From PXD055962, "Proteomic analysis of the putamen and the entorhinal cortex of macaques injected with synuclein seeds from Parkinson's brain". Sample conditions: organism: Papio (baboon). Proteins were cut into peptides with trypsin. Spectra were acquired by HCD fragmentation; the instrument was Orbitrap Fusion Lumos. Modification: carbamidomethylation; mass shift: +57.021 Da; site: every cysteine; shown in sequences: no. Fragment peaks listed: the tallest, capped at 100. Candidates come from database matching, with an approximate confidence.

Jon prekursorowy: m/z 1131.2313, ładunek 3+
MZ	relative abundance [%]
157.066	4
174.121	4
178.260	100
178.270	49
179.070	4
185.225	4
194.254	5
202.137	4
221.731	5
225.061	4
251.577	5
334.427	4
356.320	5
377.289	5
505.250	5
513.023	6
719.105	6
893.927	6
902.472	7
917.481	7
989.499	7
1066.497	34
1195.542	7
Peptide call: QAAYQAGLVSPENSEQLIIALEPEAASIYCR
Probability: 60%
Close rivals: something else, 40%
Neutral mass: 3390.672 Da
Matched peaks: y9 1066.50, y10 1195.54, b9 902.47, b10 989.50